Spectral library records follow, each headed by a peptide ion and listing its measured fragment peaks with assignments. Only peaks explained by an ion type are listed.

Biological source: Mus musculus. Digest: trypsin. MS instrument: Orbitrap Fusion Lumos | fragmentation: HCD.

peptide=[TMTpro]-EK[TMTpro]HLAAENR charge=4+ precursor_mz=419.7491
102.06	0.02 = Imm-E
110.07	0.63 = Imm-H
112.09	0.02 = Imm-R-NH3
115.09	0.03 = int. AA-CO
143.08	0.03 = int. AA
157.13	0.04 = int. LA-CO
158.09	0.06 = y1-NH3
175.12	0.16 = y1
185.13	0.03 = int. LA
201.09	0.03 = int. AE
223.16	0.03 = int. HL-CO
251.15	0.03 = int. HL
272.14	0.14 = y2-NH3
289.16	0.30 = y2
305.21	0.19 = whole tag
335.21	0.10 = b3³⁺
372.91	0.02 = b4³⁺
401.18	0.02 = y3-NH3
405.72	0.02 = y7²⁺
406.26	0.04 = a1
433.78	1.00 = b2²⁺
434.26	0.18 = b1
472.22	0.03 = y4-NH3
489.24	0.34 = y4
502.31	0.43 = b3²⁺
543.25	0.05 = y5-NH3
560.28	0.75 = y5
656.34	0.02 = y6-NH3
673.36	0.31 = y6
810.42	0.07 = y7
Assignment confidence: 99%

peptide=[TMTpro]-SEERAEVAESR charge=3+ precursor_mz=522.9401
102.06	0.05 = Imm-E
112.09	0.05 = Imm-R-NH3
158.09	0.10 = y1-NH3
175.12	0.20 = y1
201.09	0.05 = int. AE
245.12	0.10 = y2-NH3
262.15	1.00 = y2
305.21	0.03 = whole tag
391.19	0.04 = y3
392.25	0.07 = b1
403.72	0.10 = b4²⁺
430.73	0.05 = b5-NH3²⁺
459.24	0.18 = y8²⁺
462.23	0.16 = y4
493.29	0.04 = a2
503.76	0.12 = b6²⁺
514.76	0.04 = y9-H2O²⁺
516.94	0.07 = precursor-H2O³⁺
521.29	0.29 = b2
553.30	0.08 = b7²⁺
561.30	0.23 = y5
588.81	0.16 = b8²⁺
650.33	0.07 = b3
653.33	0.50 = b9²⁺
672.33	0.03 = y6-H2O
690.34	0.14 = y6
761.38	0.21 = y7
789.41	0.06 = b4-NH3
860.45	0.04 = b5-NH3
900.46	0.03 = y8-NH3
989.49	0.05 = b6-NH3
1029.50	0.03 = y9-NH3
1158.54	0.03 = y10-NH3
Assignment confidence: 99%